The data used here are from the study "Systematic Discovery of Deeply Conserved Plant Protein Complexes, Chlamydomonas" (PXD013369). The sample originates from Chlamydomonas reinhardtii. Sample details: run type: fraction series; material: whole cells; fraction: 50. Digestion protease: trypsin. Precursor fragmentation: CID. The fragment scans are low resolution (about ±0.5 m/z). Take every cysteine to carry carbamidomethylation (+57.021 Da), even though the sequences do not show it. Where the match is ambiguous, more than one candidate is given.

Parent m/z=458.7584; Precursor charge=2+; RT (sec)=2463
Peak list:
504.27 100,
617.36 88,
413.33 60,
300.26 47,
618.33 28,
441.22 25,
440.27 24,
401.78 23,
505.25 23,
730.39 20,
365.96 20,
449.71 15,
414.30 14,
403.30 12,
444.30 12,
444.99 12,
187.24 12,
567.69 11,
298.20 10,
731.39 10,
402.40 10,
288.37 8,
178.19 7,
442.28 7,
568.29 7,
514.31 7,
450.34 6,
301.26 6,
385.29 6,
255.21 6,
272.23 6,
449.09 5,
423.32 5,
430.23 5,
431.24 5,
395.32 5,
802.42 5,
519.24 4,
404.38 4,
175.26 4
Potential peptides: {"DALITDLR": 0.99}
Modifications: none
Theoretical neutral mass: 915.5025 Da
Mass error: -0.3 ppm
Explained intensity: 70%
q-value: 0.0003
Protein's organism: Chlamydomonas reinhardtii
Annotation: y1 (175.26) | y2 (288.37) | y3 (403.30) | y4 (504.27) | y5 (617.36) | y6 (730.39) | y6²⁺ (365.96) | b2 (187.24) | b3 (300.26) | b4 (413.33) | b5 (514.31) | b4-H2O (395.32) | a3 (272.23) | precursor-H2O²⁺ (449.71) | y3 M+1 (404.38) | b4 M+1 (414.30) | y4 M+1 (505.25) | y5 M+1 (618.33) | y6 M+1 (731.39)